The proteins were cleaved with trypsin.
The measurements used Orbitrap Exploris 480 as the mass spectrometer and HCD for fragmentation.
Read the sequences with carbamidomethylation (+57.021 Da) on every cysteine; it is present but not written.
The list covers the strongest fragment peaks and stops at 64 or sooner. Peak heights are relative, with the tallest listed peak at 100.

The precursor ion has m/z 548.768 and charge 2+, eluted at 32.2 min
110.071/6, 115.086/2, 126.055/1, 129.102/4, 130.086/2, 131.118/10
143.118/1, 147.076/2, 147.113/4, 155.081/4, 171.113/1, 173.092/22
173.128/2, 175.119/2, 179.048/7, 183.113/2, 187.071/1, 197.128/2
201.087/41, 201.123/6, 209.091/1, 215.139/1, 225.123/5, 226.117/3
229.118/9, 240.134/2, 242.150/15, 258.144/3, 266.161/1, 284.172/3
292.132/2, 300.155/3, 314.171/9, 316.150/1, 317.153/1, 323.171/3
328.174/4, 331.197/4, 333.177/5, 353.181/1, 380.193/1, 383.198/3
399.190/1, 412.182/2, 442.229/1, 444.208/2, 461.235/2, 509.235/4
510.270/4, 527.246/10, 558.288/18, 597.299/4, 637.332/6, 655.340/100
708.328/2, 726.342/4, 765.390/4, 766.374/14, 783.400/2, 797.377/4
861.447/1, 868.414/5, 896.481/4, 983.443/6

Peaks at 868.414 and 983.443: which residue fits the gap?
A gap of 115.029 fits aspartate (D), residue mass 115.027.

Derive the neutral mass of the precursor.
Evaluating 2 × (m/z − 1.00728) gives 1095.521 Da.

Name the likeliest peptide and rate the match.
IDAAESPEHK (high)

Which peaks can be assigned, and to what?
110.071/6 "immonium H", 115.086/2 "?", 126.055/1 "?", 129.102/4 "y1-H2O", 130.086/2 "y1-NH3", 131.118/10 "?"
143.118/1 "?", 147.076/2 "?", 147.113/4 "y1", 155.081/4 "?", 171.113/1 "?", 173.092/22 "?"
173.128/2 "?", 175.119/2 "?", 179.048/7 "?", 183.113/2 "?", 187.071/1 "?", 197.128/2 "?"
201.087/41 "?", 201.123/6 "a2", 209.091/1 "?", 215.139/1 "?", 225.123/5 "?", 226.117/3 "?"
229.118/9 "b2", 240.134/2 "?", 242.150/15 "?", 258.144/3 "?", 266.161/1 "y2-H2O", 284.172/3 "y2"
292.132/2 "?", 300.155/3 "b3", 314.171/9 "?", 316.150/1 "?", 317.153/1 "?", 323.171/3 "?"
328.174/4 "?", 331.197/4 "?", 333.177/5 "?", 353.181/1 "b4-H2O", 380.193/1 "?", 383.198/3 "?"
399.190/1 "y7^2", 412.182/2 "?", 442.229/1 "?", 444.208/2 "?", 461.235/2 "?", 509.235/4 "?"
510.270/4 "y4", 527.246/10 "?", 558.288/18 "?", 597.299/4 "y5", 637.332/6 "?", 655.340/100 "?"
708.328/2 "y6-H2O", 726.342/4 "y6", 765.390/4 "?", 766.374/14 "?", 783.400/2 "?", 797.377/4 "y7"
861.447/1 "?", 868.414/5 "y8", 896.481/4 "?", 983.443/6 "y9"

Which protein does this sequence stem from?
Monocarboxylate transporter 1 (SLC16A1, Q3MHW6), residues 479 to 488.